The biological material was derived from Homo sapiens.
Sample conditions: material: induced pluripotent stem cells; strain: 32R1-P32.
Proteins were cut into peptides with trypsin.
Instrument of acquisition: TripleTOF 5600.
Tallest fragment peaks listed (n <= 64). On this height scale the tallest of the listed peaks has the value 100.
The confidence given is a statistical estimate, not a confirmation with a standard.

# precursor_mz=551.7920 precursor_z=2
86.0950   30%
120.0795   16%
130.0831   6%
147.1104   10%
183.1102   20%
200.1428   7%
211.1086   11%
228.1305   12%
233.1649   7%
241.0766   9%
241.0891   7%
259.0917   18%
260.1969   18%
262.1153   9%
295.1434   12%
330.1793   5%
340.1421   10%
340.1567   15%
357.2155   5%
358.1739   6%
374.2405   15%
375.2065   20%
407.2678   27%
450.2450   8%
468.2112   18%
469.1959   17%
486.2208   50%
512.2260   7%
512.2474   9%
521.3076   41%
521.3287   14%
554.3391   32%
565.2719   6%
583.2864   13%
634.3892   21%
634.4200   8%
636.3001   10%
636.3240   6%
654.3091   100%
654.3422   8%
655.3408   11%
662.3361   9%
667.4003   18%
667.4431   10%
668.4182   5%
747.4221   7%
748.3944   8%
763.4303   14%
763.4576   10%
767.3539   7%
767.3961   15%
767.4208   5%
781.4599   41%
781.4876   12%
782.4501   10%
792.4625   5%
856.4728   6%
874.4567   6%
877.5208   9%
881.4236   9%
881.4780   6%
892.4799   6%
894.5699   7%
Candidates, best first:
  [Gln->pyro-Glu]-QVEEIFNLK	near certain
Formula: C51H79N11O16; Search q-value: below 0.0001; From protein: General transcription factor II-I (GTF2I, P78347); Organism: Homo sapiens; Observed mass: 1101.569 Da
Identified fragments: 147.1104 -> y1, 260.1969 -> y2, 374.2405 -> y3, 521.3076 -> y4, 634.3892 -> y5, 763.4303 -> y6, 892.4799 -> y7, 211.1086 -> b2, 340.1567 -> b3, 469.1959 -> b4, 357.2155 -> y3-NH3, 874.4567 -> y7-H2O, 183.1102 -> a2, 86.0950 -> immonium L/I, 120.0795 -> immonium F